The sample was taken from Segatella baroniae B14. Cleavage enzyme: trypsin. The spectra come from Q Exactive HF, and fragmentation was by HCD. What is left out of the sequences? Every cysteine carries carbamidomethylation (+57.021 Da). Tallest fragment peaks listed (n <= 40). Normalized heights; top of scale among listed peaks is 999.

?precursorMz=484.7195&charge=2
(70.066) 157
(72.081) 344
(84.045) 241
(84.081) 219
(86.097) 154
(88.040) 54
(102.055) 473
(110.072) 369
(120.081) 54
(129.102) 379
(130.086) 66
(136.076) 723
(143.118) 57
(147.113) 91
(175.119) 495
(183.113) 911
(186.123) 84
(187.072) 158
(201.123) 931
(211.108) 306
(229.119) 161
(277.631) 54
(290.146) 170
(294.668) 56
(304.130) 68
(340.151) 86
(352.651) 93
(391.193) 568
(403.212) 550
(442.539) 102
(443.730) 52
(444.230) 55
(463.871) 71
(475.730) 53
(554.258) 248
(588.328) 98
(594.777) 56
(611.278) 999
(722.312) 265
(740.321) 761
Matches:
1) EVEGYTDR, 99%
Mods: none
Precursor mass error: -0.3 ppm
Intensity explained: 65%
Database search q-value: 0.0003
Source protein: 50S ribosomal subunit assembly factor BipA (typA_1, D8DVQ9)
Location: 206-213
Taxon: Segatella baroniae
Identified fragments:
(70.066) 157 "?"
(72.081) 344 "imm V"
(84.045) 241 "imm E-H2O"
(84.081) 219 "?"
(86.097) 154 "?"
(88.040) 54 "imm D"
(102.055) 473 "a1"
(110.072) 369 "?"
(120.081) 54 "?"
(129.102) 379 "?"
(130.086) 66 "?"
(136.076) 723 "imm Y"
(143.118) 57 "?"
(147.113) 91 "?"
(175.119) 495 "y1"
(183.113) 911 "?"
(186.123) 84 "?"
(187.072) 158 "internal EG"
(201.123) 931 "a2"
(211.108) 306 "b2-H2O"
(229.119) 161 "b2"
(277.631) 54 "y4^2"
(290.146) 170 "y2"
(294.668) 56 "?"
(304.130) 68 "?"
(340.151) 86 "b3-H2O"
(352.651) 93 "?"
(391.193) 568 "y3"
(403.212) 550 "?"
(442.539) 102 "?"
(443.730) 52 "?"
(444.230) 55 "?"
(463.871) 71 "?"
(475.730) 53 "?"
(554.258) 248 "y4"
(588.328) 98 "?"
(594.777) 56 "?"
(611.278) 999 "y5"
(722.312) 265 "y6-H2O"
(740.321) 761 "y6"